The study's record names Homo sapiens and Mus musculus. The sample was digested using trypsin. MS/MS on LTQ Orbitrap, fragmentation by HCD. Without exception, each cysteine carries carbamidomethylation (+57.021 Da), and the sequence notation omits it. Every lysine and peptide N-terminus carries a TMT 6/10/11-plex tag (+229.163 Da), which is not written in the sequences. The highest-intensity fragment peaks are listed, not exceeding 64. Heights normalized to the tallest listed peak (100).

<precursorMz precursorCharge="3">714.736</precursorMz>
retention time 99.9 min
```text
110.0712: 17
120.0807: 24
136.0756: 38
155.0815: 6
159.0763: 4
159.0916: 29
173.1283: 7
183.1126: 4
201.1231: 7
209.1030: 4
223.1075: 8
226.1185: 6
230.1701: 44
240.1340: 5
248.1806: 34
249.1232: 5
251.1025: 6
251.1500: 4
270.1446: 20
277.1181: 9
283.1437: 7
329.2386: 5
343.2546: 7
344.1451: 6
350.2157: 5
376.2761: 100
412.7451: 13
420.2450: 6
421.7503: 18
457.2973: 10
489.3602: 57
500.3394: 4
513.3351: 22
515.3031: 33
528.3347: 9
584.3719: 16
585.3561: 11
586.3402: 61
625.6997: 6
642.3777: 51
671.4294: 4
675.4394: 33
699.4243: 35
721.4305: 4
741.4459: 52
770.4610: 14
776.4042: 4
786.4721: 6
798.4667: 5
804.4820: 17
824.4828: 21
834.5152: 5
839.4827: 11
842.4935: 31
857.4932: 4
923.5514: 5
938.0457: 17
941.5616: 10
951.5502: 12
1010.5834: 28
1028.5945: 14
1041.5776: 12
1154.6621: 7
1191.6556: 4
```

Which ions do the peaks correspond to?
376.2761 y1
489.3602 y2
741.4459 b6
642.3777 b5
230.1701 whole tag
136.0756 imm. Y
675.4394 y3
842.4935 b7
159.0916 imm. W
1010.5834 b9-H2O
120.0807 imm. F
824.4828 b7-H2O
804.4820 y4
1028.5945 b9
951.5502 y5
585.3561 b4
941.5616 b8
457.2973 b2
528.3347 b3
277.1181 int FE
223.1075 int SY-CO
201.1231 int VT
343.2546 b1
173.1283 int VT-CO
786.4721 y4-H2O
251.1025 int SY
923.5514 b8-H2O
249.1232 int FE-CO
500.3394 a3
183.1126 int VT-H2O
1191.6556 b10

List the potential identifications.
LNAGGVTVSYFEWLK, 0.99